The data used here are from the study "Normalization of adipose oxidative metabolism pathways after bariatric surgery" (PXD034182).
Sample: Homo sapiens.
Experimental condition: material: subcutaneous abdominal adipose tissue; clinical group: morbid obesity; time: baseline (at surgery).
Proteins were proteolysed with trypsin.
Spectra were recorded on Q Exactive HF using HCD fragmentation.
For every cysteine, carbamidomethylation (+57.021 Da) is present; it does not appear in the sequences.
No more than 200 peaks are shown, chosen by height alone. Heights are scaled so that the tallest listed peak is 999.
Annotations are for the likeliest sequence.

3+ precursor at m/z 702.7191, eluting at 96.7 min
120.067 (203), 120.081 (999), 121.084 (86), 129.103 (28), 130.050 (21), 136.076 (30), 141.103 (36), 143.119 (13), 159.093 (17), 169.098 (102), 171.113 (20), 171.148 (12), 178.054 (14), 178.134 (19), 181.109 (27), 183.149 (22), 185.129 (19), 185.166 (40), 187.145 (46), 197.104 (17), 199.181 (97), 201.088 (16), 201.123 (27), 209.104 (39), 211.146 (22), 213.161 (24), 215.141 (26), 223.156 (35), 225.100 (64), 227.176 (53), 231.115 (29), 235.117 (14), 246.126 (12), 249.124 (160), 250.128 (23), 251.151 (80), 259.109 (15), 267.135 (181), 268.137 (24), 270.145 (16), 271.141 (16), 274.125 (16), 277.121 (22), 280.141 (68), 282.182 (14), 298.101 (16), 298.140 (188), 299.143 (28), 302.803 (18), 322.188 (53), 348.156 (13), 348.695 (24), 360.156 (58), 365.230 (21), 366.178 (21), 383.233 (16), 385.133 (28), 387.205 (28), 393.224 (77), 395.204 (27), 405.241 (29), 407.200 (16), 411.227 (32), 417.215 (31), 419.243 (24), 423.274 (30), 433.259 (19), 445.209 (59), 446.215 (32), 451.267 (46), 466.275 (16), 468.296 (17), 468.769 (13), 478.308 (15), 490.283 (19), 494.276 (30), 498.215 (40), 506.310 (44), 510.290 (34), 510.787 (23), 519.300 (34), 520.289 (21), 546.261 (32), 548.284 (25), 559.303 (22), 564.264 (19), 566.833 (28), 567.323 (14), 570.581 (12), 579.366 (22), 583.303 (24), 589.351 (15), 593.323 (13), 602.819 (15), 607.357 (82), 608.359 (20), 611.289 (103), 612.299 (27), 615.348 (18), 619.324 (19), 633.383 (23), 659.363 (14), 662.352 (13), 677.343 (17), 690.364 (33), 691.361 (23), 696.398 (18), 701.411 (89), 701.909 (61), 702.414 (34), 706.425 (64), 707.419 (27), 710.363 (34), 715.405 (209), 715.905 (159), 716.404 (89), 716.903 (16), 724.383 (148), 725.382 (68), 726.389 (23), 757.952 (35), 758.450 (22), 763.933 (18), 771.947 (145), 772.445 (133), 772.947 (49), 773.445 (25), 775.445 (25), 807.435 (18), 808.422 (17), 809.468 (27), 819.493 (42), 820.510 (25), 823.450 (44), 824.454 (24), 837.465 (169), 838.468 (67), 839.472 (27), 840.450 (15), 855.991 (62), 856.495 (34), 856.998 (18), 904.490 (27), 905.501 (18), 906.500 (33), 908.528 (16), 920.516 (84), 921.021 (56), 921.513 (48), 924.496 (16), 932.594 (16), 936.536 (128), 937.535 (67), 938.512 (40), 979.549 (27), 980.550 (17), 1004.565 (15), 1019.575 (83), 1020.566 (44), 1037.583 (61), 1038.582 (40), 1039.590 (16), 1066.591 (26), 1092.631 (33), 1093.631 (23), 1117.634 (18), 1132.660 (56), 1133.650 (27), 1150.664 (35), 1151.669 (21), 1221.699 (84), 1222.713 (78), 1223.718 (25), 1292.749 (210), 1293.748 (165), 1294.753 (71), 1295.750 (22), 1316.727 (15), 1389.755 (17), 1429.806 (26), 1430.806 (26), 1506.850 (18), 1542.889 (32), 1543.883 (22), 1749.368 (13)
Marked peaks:
120.07,y1
267.14,y2
564.26,y5
677.34,y6
227.18,b2
451.27,b4
724.38,b6
837.47,b7
419.24,b7++
936.54,b8
468.77,b8++
1037.58,b9
519.30,b9++
1150.66,b10
1221.70,b11
1292.75,b12
1429.81,b13
715.41,b13++
1542.89,b14
771.95,b14++
855.99,b16++
920.52,b17++
249.12,y2-H2O
546.26,y5-H2O
433.26,b4-H2O
1019.58,b9-H2O
510.29,b9-H2O++
1132.66,b10-H2O
566.83,b10-H2O++
199.18,a2
423.27,a4
809.47,a7
141.10,internal PA-CO
169.10,internal PA
181.11,internal AH-CO
183.15,internal LP-CO
185.13,internal LA
185.17,internal LV-CO
187.15,internal TL-CO
197.10,internal SH-CO
201.09,internal AE
201.12,internal LS
209.10,internal AH
211.15,internal LP
213.16,internal LV
215.14,internal TL
223.16,internal HL-CO
225.10,internal SH
246.13,internal CL-CO
251.15,internal HL
259.11,internal EF-H2O
274.13,internal CL
277.12,internal EF
280.14,internal AAH
282.18,internal LPA
298.14,internal PAE
322.19,internal AHL
348.16,internal AEF
387.21,internal CLL
393.22,internal LAAH
411.23,internal LPAE
445.21,internal PAEF
498.22,internal LSHC
120.08,imm. F
121.08,imm. F iso1
250.13,y2-H2O iso1
268.14,y2 iso1
299.14,internal PAE iso1
446.22,internal PAEF iso1
510.79,b9-H2O++ iso1
715.91,b13++ iso1
716.40,b13++ iso2
716.90,b13++ iso3
725.38,b6 iso1
726.39,b6 iso2
772.45,b14++ iso1
772.95,b14++ iso2
773.45,b14++ iso3
838.47,b7 iso1
839.47,b7 iso2
856.50,b16++ iso1
857.00,b16++ iso2
921.02,b17++ iso1
937.54,b8 iso1
1038.58,b9 iso1
1039.59,b9 iso2
1151.67,b10 iso1
1293.75,b12 iso1
1294.75,b12 iso2
1295.75,b12 iso3
1430.81,b13 iso1
1543.88,b14 iso1
Peptide candidates:
1) LLSHCLLVTLAAHLPAEFT (0.99)
Modifications: only the fixed ones
Elemental formula: C97H156N24O26S
Calculated mass: 2105.1343 Da
Bond coverage: 14 of 18
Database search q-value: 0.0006
Protein's organism: Homo sapiens
Precursor neutral mass: 2105.135 Da
Specificity: one end was not made by the enzyme